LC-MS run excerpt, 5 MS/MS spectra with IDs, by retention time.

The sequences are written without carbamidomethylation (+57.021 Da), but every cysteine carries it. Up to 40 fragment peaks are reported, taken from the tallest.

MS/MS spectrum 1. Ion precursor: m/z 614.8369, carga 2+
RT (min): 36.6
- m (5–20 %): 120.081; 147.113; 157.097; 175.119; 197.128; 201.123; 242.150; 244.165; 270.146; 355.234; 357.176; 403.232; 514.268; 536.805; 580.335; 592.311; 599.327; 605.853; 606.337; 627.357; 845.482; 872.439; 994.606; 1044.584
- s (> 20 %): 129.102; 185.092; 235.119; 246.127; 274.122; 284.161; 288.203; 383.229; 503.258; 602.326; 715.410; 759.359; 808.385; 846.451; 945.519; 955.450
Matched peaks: 175.119 (y(1)); 503.258 (y(5)); 602.326 (y(6)); 715.410 (y(7)); 846.451 (y(8)); 945.519 (y(9)); 1044.584 (y(10)); 185.092 (b(2)); 284.161 (b(3)); 383.229 (b(4)); 514.268 (b(5)); 627.357 (b(6)); 157.097 (a(2)); 355.234 (a(4))
Top hit: PSVVMLVGSSPR (strong)
Monoisotopic mass: 1227.6645 Da | Observed mass: 1227.659 Da | Termini: one end was not made by the enzyme

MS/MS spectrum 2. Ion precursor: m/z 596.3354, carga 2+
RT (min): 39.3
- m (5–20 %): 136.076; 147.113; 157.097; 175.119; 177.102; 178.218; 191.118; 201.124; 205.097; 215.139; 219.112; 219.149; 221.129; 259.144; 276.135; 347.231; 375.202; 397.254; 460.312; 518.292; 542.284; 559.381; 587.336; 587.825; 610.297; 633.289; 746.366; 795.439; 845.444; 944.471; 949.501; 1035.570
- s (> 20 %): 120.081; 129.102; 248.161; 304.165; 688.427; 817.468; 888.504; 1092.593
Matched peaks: 147.113 (y(1)); 248.161 (y(2)); 347.231 (y(3)); 460.312 (y(4)); 559.381 (y(5)); 688.427 (y(6)); 817.468 (y(7)); 888.504 (y(8)); 1035.570 (y(9)); 518.292 (y(9)^2+); 1092.593 (y(10)); 157.097 (b(2)); 304.165 (b(3)); 375.202 (b(4)); 633.289 (b(6)); 845.444 (b(8)); 129.102 (a(2)); 587.825 (parent-17^2+); 177.102 (int(GF-28)); 191.118 (int(FA-28)); 201.124 (int(VT)); 205.097 (int(GF)); 219.112 (int(FA)); 276.135 (int(GFA)); 120.081 (F immonium)
Top hit: VGFAEEVLVTK (very strong)
Monoisotopic mass: 1190.6547 Da | Observed mass: 1190.656 Da | Termini: one end was not made by the enzyme

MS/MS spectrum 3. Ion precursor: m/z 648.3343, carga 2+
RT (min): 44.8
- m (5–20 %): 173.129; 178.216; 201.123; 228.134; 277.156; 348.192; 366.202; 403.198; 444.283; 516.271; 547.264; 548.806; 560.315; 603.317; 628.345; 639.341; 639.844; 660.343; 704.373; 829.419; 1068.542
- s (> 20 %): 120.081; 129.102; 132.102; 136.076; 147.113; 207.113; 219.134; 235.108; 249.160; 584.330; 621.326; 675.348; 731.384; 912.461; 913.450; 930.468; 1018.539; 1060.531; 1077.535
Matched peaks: 132.102 (y(1)); 219.134 (y(2)); 366.202 (y(3)); 621.326 (y(6)); 560.315 (b(5)); 675.348 (b(6)); 829.419 (b(8)); 930.468 (b(9)); 1077.535 (b(10)); 201.123 (y(2)-18); 348.192 (y(3)-18); 603.317 (y(6)-18); 912.461 (b(9)-18); 913.450 (b(9)-17); 207.113 (int(FS-28)); 235.108 (int(FS)); 403.198 (int(PGTF)); 120.081 (F immonium)
Top hit: KVANFDPGTFSL (very strong)
Monoisotopic mass: 1294.6558 Da | Observed mass: 1294.654 Da | Termini: one end was not made by the enzyme

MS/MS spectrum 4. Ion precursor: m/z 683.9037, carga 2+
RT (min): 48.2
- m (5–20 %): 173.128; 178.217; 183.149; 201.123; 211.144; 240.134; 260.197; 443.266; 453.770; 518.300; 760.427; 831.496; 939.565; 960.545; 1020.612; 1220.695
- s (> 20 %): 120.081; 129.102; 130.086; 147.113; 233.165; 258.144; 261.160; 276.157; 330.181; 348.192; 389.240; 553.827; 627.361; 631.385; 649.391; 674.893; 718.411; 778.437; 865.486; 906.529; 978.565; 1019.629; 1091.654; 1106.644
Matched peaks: 147.113 (y(1)); 276.157 (y(2)); 389.240 (y(3)); 649.391 (y(5)); 778.437 (y(6)); 906.529 (y(7)); 453.770 (y(7)^2+); 1106.644 (y(9)); 553.827 (y(9)^2+); 627.361 (y(10)^2+); 261.160 (b(2)); 348.192 (b(3)); 718.411 (b(6)); 865.486 (b(7)); 978.565 (b(8)); 1091.654 (b(9)); 1220.695 (b(10)); 129.102 (y(1)-18); 130.086 (y(1)-17); 258.144 (y(2)-18); 631.385 (y(5)-18); 760.427 (y(6)-18); 330.181 (b(3)-18); 443.266 (b(4)-18); 960.545 (b(8)-18); 233.165 (a(2)); 674.893 (parent-18^2+); 173.128 (int(SI-28)); 201.123 (int(SI)); 518.300 (int(IKEF)); 120.081 (F immonium)
Top hit: LFSIKEFILEK (very strong)
Monoisotopic mass: 1365.7908 Da | Observed mass: 1365.793 Da | Termini: one end was not made by the enzyme

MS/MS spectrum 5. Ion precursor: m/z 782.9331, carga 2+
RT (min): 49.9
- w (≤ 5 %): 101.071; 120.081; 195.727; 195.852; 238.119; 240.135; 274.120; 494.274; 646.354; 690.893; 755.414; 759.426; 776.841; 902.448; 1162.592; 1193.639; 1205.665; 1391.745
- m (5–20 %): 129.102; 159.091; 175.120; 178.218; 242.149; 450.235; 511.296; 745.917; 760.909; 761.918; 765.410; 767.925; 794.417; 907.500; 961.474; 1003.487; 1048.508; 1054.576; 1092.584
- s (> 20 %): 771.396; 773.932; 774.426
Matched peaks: 175.120 (y(1)); 794.417 (y(7)); 907.500 (y(8)); 1054.576 (y(9)); 690.893 (y(12)^2+); 511.296 (b(5)); 1092.584 (b(10)); 1205.665 (b(11)); 1193.639 (y(10)-17); 238.119 (b(3)-18); 494.274 (b(5)-17); 773.932 (parent-18^2+); 774.426 (parent-17^2+); 242.149 (int(LQ)); 101.071 (Q immonium); 120.081 (F immonium)
Top hit: PSAVRFLSSFLQGR (very strong)
Monoisotopic mass: 1563.8522 Da | Observed mass: 1563.852 Da

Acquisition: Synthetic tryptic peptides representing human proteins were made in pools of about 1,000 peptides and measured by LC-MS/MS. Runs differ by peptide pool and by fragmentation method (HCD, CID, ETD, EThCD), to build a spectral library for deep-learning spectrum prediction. Recorded for this sample: run type: standard; material: synthetic tryptic peptide pool. Fragmentation was carried out by HCD, with Orbitrap Fusion ETD as the instrument. Origin: chemical peptide synthesis.